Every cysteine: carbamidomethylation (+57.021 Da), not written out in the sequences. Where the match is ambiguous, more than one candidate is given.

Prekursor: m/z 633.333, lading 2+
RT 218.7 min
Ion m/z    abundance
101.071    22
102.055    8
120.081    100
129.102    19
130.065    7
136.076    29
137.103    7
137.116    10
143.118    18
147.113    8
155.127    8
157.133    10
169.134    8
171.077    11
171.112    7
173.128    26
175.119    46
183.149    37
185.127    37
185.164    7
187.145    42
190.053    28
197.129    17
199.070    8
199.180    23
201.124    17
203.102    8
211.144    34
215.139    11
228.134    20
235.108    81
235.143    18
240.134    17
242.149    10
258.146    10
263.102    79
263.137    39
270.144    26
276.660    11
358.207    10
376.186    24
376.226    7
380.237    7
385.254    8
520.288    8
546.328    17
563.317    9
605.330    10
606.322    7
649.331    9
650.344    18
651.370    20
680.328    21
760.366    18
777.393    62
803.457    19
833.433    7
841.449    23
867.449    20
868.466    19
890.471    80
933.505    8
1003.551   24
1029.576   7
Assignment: DFLLQQ[Deamidated]TMLR
Confidence: confident, 98%
Mods: deamidation on Q6; Elemental formula: C56H92N14O17S; Calculated mass: 1264.6486 Da; Intensity explained: 40%; Cleavages seen: 6 of 9; Protein match: Lactoylglutathione lyase (GLO1, Q04760); Position in protein: 29-38; Measured neutral mass: 1264.651 Da; Order not shown by the fragments: D1-F2, T7-L9
Interpreted peaks: 175.119: y1 | 520.288: y4 | 649.331: y5 | 777.393: y6 | 890.471: y7 | 1003.551: y8 | 263.102: b2 | 376.186: b3 | 760.366: y6-NH3 | 235.108: a2 | 101.071: Q immonium | 120.081: F immonium

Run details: organism=Homo sapiens. Sample conditions: material: formalin-fixed paraffin-embedded tumor tissue; clinical group: diffuse large B-cell lymphoma; mixed: patient tumor and super-SILAC cell line standard; extract: tryptic peptides, strong anion exchange fractionation. Cleaved with trypsin. Fragmentation = HCD.